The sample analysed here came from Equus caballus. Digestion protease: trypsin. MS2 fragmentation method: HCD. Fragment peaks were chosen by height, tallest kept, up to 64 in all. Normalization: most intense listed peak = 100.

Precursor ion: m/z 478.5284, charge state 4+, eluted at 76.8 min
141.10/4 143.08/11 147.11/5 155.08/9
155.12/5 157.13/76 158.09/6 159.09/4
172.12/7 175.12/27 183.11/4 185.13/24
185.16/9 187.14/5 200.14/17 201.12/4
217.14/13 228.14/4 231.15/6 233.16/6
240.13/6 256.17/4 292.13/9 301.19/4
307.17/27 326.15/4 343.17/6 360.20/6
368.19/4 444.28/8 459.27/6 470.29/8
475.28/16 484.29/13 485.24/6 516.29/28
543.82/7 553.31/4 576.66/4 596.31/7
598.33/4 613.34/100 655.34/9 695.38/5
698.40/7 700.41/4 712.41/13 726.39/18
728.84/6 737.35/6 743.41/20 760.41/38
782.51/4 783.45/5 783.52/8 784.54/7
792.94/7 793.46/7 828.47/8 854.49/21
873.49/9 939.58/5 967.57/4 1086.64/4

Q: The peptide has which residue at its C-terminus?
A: R, arginine.

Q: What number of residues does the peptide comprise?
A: Residue count: 18.

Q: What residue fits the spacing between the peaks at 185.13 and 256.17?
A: The peaks are 71.04 apart, matching alanine (A) with residue mass 71.04.

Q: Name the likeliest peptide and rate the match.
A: ALAAADRLQKIFPGVNAR
ID confidence: near certain

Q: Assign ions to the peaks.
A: 175.12 y1, 360.20 y3, 459.27 y4, 516.29 y5, 613.34 y6, 307.17 y6^2, 760.41 y7, 873.49 y8, 828.47 y15^2, 185.13 b2, 256.17 b3, 158.09 y1-17, 343.17 y3-17, 596.31 y6-17, 157.13 a2, 143.08 int AA, 155.08 int PG, 368.19 int PGVN

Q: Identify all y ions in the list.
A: y1, y3, y4, y5, y6, y7, y8 and y15.